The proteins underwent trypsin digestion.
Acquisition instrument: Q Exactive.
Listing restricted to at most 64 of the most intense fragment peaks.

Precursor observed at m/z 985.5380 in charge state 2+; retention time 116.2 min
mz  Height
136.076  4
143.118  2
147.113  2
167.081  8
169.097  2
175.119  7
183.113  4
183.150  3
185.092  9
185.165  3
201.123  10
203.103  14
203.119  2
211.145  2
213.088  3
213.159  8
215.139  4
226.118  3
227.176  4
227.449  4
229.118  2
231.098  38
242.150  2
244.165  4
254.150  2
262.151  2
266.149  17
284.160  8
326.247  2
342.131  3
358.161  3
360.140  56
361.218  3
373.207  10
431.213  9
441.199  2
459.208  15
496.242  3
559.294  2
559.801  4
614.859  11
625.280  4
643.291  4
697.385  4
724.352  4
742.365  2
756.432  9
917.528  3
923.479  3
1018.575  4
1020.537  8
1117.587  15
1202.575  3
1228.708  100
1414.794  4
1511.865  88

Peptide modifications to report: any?
None.

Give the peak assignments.
175.12: y1; 262.15: y2; 361.22: y3; 917.53: y8; 1018.58: y9; 1228.71: y11; 614.86: y11 2+; 1414.79: y13; 1511.87: y14; 756.43: y14 2+; 231.10: b2; 360.14: b3; 459.21: b4; 643.29: b6; 742.37: b7; 213.09: b2-H2O; 342.13: b3-H2O; 441.20: b4-H2O; 625.28: b6-H2O; 724.35: b7-H2O; 203.10: a2; 431.21: a4; 167.08: int PS-H2O; 183.15: int PL-CO; 185.09: int PS; 185.17: int LV-CO; 201.12: int EV-CO; 211.15: int PL; 213.16: int LV; 215.14: int LT; 229.12: int EV; 266.15: int VPS-H2O; 284.16: int VPS; 358.16: int EEV

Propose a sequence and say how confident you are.
TEEVPSVPLTQMIALVSR [almost certain]

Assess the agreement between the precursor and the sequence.
The calculated value is m/z 985.5350, and the resulting error is +3.1 ppm.

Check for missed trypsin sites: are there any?
The peptide contains none.

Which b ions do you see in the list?
b2, b3, b4, b6 and b7.

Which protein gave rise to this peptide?
Serine/threonine protein kinase (MXAN_4479, Q1D3X5), residues 270 to 287.